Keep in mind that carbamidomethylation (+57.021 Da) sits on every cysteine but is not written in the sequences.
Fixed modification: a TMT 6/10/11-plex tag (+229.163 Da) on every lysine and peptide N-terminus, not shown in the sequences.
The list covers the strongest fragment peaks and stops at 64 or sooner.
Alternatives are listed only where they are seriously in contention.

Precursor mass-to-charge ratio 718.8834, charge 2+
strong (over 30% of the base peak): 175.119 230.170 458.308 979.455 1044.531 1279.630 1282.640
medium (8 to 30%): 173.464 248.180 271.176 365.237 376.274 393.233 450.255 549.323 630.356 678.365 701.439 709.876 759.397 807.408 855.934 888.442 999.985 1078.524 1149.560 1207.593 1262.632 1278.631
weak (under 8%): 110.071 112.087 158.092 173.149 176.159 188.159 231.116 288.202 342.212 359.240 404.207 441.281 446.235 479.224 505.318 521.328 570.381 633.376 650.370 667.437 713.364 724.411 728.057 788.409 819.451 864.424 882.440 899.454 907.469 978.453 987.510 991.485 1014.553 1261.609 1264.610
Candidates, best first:
  YGVEEGDVALR [0.99]
PTMs: only the fixed ones
Calculated monoisotopic mass: 1435.7510 Da
Error: +0.9 ppm
Bonds covered: 10 of 10
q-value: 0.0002
From protein: Alpha-keto ester reductase-like protein (CTHT_0006030, G0RYA8)
Protein positions: 232-242
Species: Chaetomium thermophilum
Measured neutral mass: 1435.752 Da
Order not fixed by the main ion series: none
Interpreted peaks: 112.087 (immonium R-NH3), 158.092 (y(1)-NH3), 175.119 (y(1)), 230.170 (intact tag), 271.176 (y(2)-NH3), 288.202 (y(2)), 342.212 (y(3)-NH3), 359.240 (y(3)), 365.237 (a(1)), 393.233 (b(1)), 441.281 (y(4)-NH3), 450.255 (b(2)), 458.308 (y(4)), 521.328 (a(3)), 549.323 (b(3)), 630.356 (y(6)), 650.370 (a(4)), 678.365 (b(4)), 709.876 (precursor-H2O²⁺), 759.397 (y(7)), 807.408 (b(5)), 864.424 (b(6)), 888.442 (y(8)), 979.455 (b(7)), 987.510 (y(9)), 1044.531 (y(10)), 1078.524 (b(8)), 1149.560 (b(9))

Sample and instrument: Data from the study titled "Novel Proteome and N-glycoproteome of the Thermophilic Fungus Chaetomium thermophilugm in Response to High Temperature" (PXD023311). Sampled organism(s): Thermochaetoides thermophila. Sample conditions: strain: CGMCC 3.17990; material: mycelium; medium: CCM medium; time: 3 days growth; temperature: 30, 50 and 55 °C mixed in one TMT set; fraction: 3. Protease used: trypsin. Note that the data were acquired on Q Exactive Plus with HCD fragmentation.